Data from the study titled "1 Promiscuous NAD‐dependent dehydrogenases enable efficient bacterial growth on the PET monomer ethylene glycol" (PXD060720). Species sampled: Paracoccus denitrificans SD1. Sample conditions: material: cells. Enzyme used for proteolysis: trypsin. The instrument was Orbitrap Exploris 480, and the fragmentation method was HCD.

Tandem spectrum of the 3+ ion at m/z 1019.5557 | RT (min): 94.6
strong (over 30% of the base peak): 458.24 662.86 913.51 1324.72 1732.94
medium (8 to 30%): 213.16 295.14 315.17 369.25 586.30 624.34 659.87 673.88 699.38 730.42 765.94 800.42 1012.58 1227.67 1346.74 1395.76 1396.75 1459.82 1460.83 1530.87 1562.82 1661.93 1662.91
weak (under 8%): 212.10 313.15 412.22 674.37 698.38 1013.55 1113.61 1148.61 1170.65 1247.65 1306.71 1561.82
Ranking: {"LVVGVEGSQLAHGVIAMAPGGTVLTLQPADR": "99%"}
Elemental formula: C134H226N38O41S | Theoretical neutral mass: 3055.6488 Da | Mass error: -1.2 ppm | Bond coverage: 16 of 30 | Organism: Paracoccus denitrificans | Observed mass: 3055.645 Da | Order not fixed by the main ion series: L1-V2, V3-G4, V5-G13, G21-T22, P28-R31
Ions assigned:
  1324.72 y13
  662.86 y13^2
  913.51 y8
  1732.94 b18
  458.24 y4
  800.42 y7
  213.16 b2
  586.30 y5
  1346.74 b14
  699.38 y6
  1395.76 y14
  315.17 internal GGTV
  673.88 b14^2
  1012.58 y9
  369.25 b4
  730.42 b15^2
  1227.67 y12
  1530.87 b16
  765.94 b16^2
  1460.83 b15 iso1
  624.34 b13^2
  1459.82 b15
  1013.55 prec-H2O^3
  212.10 internal PGG
  313.15 internal PGGT
  1306.71 y13-H2O
  412.22 internal PGGTV
  698.38 y14^2
  1170.65 y11